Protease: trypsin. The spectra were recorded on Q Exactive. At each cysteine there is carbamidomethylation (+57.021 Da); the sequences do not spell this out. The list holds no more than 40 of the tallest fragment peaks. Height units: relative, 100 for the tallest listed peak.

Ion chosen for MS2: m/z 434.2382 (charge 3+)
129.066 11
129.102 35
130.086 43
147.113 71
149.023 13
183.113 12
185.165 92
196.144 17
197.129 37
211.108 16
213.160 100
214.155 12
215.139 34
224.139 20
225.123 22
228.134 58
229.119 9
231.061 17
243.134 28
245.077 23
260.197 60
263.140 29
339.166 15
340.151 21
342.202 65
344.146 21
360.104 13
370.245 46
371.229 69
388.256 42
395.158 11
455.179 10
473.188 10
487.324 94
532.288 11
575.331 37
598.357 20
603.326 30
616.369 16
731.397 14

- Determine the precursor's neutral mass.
  Mass (neutral) 1299.693 Da, computed as (m/z − 1.00728) × 3.

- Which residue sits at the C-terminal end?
  Lysine (K).

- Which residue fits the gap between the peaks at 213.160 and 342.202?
  Gap of 129.042 observed, consistent with residue mass 129.043 for glutamate (E).

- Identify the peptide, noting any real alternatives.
  VLELDDEVQIK (firm, 99%)

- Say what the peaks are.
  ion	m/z
y1-H2O	129.102
y1-NH3	130.086
y1	147.113
a2	185.165
b2	213.160
int(LE-CO)	215.139
int(LE-H2O)	225.123
int(VQ)	228.134
int(LD)	229.119
int(DD)	231.061
int(LE)	243.134
int(DE)	245.077
y2	260.197
b3	342.202
int(LDD)	344.146
int(DDE)	360.104
y3-H2O	370.245
y3-NH3	371.229
y3	388.256
int(ELDD)	473.188
y4	487.324
y5-H2O	598.357
y5	616.369
y6	731.397